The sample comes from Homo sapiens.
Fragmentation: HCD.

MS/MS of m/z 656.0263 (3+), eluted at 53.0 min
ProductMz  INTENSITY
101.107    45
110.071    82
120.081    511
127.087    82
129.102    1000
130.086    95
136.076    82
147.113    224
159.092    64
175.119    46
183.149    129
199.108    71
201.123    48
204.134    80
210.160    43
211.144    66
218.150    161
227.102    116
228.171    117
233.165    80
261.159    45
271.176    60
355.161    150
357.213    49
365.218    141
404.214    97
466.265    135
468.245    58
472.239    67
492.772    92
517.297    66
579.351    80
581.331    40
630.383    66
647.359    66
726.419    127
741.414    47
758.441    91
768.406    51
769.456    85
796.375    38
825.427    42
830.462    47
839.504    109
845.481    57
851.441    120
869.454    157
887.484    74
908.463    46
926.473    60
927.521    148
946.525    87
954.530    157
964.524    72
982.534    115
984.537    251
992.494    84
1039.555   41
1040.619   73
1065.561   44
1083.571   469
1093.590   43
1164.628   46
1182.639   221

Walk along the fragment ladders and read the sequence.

The 3+ precursor at m/z 656.0263 corresponds to a neutral mass of 1965.057 Da.

y series | from C-terminus | start H2O + H+ (19.018):
y1 147.113: +128.095 = K
y2 218.150: +71.037 = A
y3 365.218: +147.068 = F
y4 466.265: +101.047 = T
y5 579.351: +113.086 = L/I
y6 726.419: +147.068 = F
y7 839.504: +113.085 = L/I
y8 954.530: +115.026 = D
y9 1083.571: +129.041 = E
y10 1182.639: +99.068 = V
Spacing between the final y ion and MH+: 783.43 = an unresolved gap

These singly charged ions give only part of the sequence: <gap 783.43>VEDLFLTFAK. L is written for L/I.

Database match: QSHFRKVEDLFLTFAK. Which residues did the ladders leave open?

QSHFRK weighs 783.414, for the gap of 783.43.
Peptide mass: 1965.047 Da (calculated).

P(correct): 99%
What each peak is: y1-H2O 129.102, immonium F 120.081, y9 1083.571, y1 147.113, y10 1182.639, y2 218.150, y8 954.530, y3 365.218, y4 466.265, y6 726.419, y7 839.504, y1-NH3 130.086, immonium H 110.071, y5 579.351, int. KVED 472.239, y11-NH3^2+ 647.359, int. KVE 357.213, y2-NH3 201.123, y10-H2O 1164.628, immonium K 101.107, y9-H2O 1065.561